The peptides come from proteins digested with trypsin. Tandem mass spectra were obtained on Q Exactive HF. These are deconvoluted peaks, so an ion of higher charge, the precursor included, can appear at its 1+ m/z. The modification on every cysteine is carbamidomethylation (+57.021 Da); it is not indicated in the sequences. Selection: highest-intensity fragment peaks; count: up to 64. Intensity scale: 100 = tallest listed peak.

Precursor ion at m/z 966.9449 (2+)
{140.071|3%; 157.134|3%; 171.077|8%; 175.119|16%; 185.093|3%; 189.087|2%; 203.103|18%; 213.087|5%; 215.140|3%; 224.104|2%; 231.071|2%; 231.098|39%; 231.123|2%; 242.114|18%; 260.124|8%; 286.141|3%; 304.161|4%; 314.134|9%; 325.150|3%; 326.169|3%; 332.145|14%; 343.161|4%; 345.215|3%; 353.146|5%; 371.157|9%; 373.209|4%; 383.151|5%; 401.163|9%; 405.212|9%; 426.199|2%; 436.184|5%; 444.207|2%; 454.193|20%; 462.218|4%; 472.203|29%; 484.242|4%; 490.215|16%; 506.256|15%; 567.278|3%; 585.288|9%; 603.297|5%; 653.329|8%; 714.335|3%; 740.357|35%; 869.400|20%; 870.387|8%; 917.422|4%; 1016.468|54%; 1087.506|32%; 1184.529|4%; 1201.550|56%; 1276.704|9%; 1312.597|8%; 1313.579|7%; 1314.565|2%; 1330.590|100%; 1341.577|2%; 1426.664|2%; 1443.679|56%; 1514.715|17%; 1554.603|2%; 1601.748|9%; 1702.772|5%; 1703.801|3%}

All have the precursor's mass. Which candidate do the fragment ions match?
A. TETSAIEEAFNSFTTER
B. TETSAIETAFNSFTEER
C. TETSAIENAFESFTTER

It is C, TETSAIENAFESFTTER. Number of matched b and y ions: 16 for A, 12 for B and 19 for C.

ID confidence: 0.99
Fragment matches: {"175.119": "y_1", "304.161": "y_2", "405.212": "y_3", "506.256": "y_4", "653.329": "y_5", "740.357": "y_6", "869.400": "y_7", "1016.468": "y_8", "1087.506": "y_9", "1201.550": "y_10", "1330.590": "y_11", "1443.679": "y_12", "1514.715": "y_13", "1601.748": "y_14", "231.098": "b_2", "332.145": "b_3", "490.215": "b_5", "603.297": "b_6", "917.422": "b_9", "1184.529": "y_10-NH3", "213.087": "b_2-H2O", "314.134": "b_3-H2O", "401.163": "b_4-H2O", "472.203": "b_5-H2O", "585.288": "b_6-H2O", "714.335": "b_7-H2O", "203.103": "a_2", "462.218": "a_5", "171.077": "internal TS-H2O", "189.087": "internal TS", "242.114": "internal TSA-H2O", "260.124": "internal TSA", "373.209": "internal TSAI"}